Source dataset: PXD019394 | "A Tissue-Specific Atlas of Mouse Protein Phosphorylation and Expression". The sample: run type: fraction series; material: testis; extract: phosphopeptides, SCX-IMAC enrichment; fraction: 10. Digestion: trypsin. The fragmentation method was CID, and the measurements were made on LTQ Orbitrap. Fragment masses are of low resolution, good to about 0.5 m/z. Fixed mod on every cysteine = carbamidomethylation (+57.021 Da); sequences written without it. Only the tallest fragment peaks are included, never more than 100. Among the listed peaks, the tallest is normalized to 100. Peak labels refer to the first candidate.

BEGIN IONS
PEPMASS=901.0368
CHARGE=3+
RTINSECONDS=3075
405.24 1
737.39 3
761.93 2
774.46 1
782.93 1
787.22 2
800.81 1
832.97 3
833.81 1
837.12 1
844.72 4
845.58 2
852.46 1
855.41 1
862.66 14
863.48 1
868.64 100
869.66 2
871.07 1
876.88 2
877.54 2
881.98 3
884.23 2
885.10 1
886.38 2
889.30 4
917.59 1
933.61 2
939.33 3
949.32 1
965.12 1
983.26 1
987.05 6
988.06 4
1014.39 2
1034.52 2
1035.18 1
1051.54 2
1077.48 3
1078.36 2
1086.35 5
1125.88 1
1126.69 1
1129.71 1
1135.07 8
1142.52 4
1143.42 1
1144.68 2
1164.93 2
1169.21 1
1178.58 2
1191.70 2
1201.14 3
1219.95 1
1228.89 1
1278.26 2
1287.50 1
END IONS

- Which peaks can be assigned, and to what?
  y6 737.39, y14^2 844.72, p-H3PO4^3 868.64, b15^2 881.98, y8 939.33, y17^2 987.05, y18^2 1051.54, y19-H3PO4^2 1086.35, y19^2 1135.07, y20-H3PO4^2 1142.52

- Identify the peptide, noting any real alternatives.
  FGDIS[+79.9663]EGEVDHSFFDSDFEDAKK, probability 0.90; or FGDISEGEVDHS[+79.9663]FFDSDFEDAKK, probability 0.05